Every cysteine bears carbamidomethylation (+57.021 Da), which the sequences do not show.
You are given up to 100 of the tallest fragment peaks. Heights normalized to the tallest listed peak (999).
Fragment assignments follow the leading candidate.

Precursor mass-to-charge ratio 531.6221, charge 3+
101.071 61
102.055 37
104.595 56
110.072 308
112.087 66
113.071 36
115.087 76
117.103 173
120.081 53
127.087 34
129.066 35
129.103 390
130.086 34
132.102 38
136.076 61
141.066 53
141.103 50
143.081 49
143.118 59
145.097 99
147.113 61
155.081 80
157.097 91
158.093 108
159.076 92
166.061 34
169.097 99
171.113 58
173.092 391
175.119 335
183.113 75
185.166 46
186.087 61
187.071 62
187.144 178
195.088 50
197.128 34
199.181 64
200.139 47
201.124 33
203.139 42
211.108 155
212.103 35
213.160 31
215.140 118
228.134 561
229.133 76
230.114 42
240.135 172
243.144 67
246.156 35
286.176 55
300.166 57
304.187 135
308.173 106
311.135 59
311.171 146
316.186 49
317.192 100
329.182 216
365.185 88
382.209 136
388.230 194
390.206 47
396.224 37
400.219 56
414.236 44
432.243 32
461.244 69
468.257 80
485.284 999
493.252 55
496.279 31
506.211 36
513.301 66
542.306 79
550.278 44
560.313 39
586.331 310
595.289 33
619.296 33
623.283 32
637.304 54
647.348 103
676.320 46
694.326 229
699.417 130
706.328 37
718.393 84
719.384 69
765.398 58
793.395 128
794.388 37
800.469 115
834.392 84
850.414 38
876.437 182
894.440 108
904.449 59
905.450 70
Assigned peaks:
485.284: y5
129.103: GV-CO internal
175.119: y1
586.331: y6
110.072: Imm-H
694.326: b8
388.230: y4
876.437: b10-H2O
187.144: TL-CO internal
240.135: PAA internal
311.171: PAAA internal
699.417: y7
793.395: b9
215.140: TL internal
800.469: y8
894.440: b10
158.093: y1-NH3
308.173: b3
317.192: y3
169.097: PA internal
157.097: GV internal
468.257: y5-NH3
115.087: AA-CO internal
183.113: VT-H2O internal
243.144: y5++
112.087: Imm-R-NH3
101.071: Imm-Q
186.087: GQ internal
143.118: a2
765.398: a9
171.113: b2
300.166: y3-NH3
493.252: b5
637.304: b7
141.103: PA-CO internal
195.088: HG internal
316.186: TLT internal
143.081: AA internal
676.320: b8-H2O
550.278: b6
246.156: y2
197.128: TL-H2O internal
201.124: VT internal
619.296: b7-H2O
Match: VAHGQGSGVTLTPAAAR
How sure: near certain, 99%
Competing matches: -
Modified residues: none | Calculated monoisotopic mass: 1591.8431 Da | Error: +0.9 ppm | Bonds covered: 14 of 16 | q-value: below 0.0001 | Protein: Transport protein (BB3708, A0A0H3LYX8) | Location: 176-192 | Taxon: Bordetella bronchiseptica | Precursor neutral mass: 1591.844 Da | Residues whose order the peaks leave open: V1-A2, G4-Q5

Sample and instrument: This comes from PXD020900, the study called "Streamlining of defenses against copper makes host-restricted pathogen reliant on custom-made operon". Sample organism: Bordetella bronchiseptica. Sample conditions: material: cells; medium: Stainer-Scholte medium. Digestion enzyme: trypsin. Measured on Q Exactive.